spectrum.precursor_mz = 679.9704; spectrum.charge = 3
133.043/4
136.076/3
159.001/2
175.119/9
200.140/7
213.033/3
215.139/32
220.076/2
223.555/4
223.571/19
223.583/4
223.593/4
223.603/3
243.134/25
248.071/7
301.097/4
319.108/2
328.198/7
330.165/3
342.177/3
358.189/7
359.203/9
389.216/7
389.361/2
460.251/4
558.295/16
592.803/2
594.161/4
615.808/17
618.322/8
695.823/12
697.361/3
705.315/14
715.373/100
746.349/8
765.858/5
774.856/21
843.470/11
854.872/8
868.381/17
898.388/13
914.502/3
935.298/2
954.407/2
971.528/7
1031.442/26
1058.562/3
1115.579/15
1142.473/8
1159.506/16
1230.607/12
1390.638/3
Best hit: LESC[+57.0215]GTC[+57.0215]N[+0.9840]GSGAKPGTTPSR
Confidence: very high, 99%
Elemental formula: C79H132N26O33S2
Monoisotopic mass: 2036.8892 Da
Cleavages seen: 16 of 19
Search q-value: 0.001
From protein: Chaperone protein dnaJ (KK1_029010, A0A151S382)
Residues: 217-236
Organism: Cajanus cajan
Residues whose order the peaks leave open: L1-E2, G15-T16, P18-S19
Interpreted peaks: 715.373 y7+ | 215.139 a2+ | 243.134 b2+ | 774.856 y16++ | 615.808 y13++ | 558.295 y12++ | 1115.579 y12+ | 898.388 y18++ | 695.823 y14++ | 1230.607 y13+ | 843.470 y8+ | 359.203 y3+ | 175.119 y1+ | 618.322 y6+ | 746.349 y15++ | 854.872 y17++ | 971.528 y10+ | 248.071 int. SC[+57.0215] | 200.140 int. AK | 358.189 y7++ | 765.858 y16-H2O++ | 133.043 immonium C(cam) | 301.097 int. C[+57.0215]GT-H2O | 460.251 y4+ | 330.165 b3+ | 697.361 y7-H2O+ | 914.502 y9+ | 342.177 y3-NH3+ | 1058.562 y11+ | 1390.638 y14+ | 220.076 int. SC[+57.0215]-CO | 319.108 int. C[+57.0215]GT

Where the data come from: The sample originates from Cajanus cajan. The sample: material: leaf. The peptides result from digestion with trypsin. Spectrometer: Q Exactive HF.